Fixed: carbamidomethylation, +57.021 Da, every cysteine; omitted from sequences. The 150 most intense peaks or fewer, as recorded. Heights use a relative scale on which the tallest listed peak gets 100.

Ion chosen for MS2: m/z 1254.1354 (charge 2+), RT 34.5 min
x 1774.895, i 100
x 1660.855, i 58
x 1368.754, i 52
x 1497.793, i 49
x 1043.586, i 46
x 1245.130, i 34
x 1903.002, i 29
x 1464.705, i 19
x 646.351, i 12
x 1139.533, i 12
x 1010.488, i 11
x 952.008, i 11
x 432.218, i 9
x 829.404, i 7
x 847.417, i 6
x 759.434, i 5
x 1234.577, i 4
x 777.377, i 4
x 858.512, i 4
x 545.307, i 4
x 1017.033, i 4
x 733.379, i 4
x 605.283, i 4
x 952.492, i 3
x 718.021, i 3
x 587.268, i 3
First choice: TSSSIEKNYELPDGQVITIGAER
ID confidence: very strong
Other contenders: none found
Modified residues: none
Theoretical neutral mass: 2506.2551 Da
Mass error: +0.5 ppm
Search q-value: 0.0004
Stretches of unproven order: T1-E6, L11-D13, G14-Q15, G20-R23
Peak labels: 432.22 y4, 545.31 y5, 646.35 y6, 759.43 y7, 858.51 y8, 1043.59 y10, 1368.75 y13, 1497.79 y14, 1660.86 y15, 1774.90 y16, 1903.00 y17, 952.01 y17^2+, 605.28 b6, 733.38 b7, 847.42 b8, 1010.49 b9, 1139.53 b10, 1464.71 b13, 587.27 b6-H2O, 829.40 b8-H2O, 1234.58 b11-H2O, 1245.13 prec-H2O^2+

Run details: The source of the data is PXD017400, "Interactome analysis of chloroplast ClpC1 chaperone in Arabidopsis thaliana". The sample was taken from Arabidopsis thaliana. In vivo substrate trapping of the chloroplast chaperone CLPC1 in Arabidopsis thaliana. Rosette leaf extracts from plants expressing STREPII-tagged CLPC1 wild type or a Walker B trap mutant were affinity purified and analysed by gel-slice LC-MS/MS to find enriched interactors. The sample: material: rosette leaf, StrepTactin affinity eluate. The enzyme used for digestion was trypsin. Data acquired on Q Exactive.